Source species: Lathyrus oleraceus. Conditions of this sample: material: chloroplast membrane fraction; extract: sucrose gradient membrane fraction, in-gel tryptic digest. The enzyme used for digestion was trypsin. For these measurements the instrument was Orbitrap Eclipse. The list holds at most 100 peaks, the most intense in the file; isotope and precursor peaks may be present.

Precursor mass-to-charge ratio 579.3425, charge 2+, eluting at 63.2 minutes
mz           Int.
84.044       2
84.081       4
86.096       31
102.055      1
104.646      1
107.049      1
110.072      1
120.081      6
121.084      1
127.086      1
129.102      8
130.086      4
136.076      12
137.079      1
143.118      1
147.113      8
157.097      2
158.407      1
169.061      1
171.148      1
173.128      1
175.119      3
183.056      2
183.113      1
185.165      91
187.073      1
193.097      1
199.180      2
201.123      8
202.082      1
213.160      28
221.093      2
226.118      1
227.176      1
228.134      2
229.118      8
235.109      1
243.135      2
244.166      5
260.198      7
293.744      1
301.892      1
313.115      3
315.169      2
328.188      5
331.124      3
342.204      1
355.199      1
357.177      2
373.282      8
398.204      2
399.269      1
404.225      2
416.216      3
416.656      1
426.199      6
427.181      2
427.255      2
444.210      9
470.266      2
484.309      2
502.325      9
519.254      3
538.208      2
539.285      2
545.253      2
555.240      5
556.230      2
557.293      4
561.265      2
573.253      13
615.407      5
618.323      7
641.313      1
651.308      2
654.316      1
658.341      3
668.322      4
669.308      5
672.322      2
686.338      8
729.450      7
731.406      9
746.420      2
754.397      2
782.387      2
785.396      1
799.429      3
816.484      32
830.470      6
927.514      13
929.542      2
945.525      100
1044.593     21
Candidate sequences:
1. IVESNLEILK	0.99
PTMs: none
Molecular formula: C52H92N12O17
Precursor error: +0.1 ppm
Matched intensity: 68%
Backbone bonds with an ion: 9 of 9
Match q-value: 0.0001
Protein's organism: Pisum sativum
Order taken from the database: none
Ions assigned: {"147.113": "y1 +K", "260.198": "y2 +L", "373.282": "y3 +I", "502.325": "y4 +E", "615.407": "y5 +L", "729.450": "y6 +N", "816.484": "y7 +S", "945.525": "y8 +E", "1044.593": "y9 +V", "213.160": "b2 +IV", "342.204": "b3 +E", "785.396": "b7", "129.102": "y1-H2O", "130.086": "y1-NH3", "484.309": "y4-H2O", "927.514": "y8-H2O", "185.165": "a2", "199.180": "internal IL-CO", "202.082": "internal SN", "227.176": "internal IL", "228.134": "internal NL", "243.135": "internal LE", "313.115": "internal ESN-H2O", "315.169": "internal SNL", "331.124": "internal ESN", "357.177": "internal NLE", "444.210": "internal ESNL", "84.044": "imm E-H2O", "84.081": "imm K-NH3", "86.096": "imm L/I", "102.055": "imm E"}
Probable second peptide in the scan: IDVVIVDTAGR/2 at m/z 579.33, with y1 175.119, b2 229.118, b3 328.188, y4 404.225, b4 427.255, y5 519.254, y6 618.323, y7 731.406, y8 830.470, y9 929.542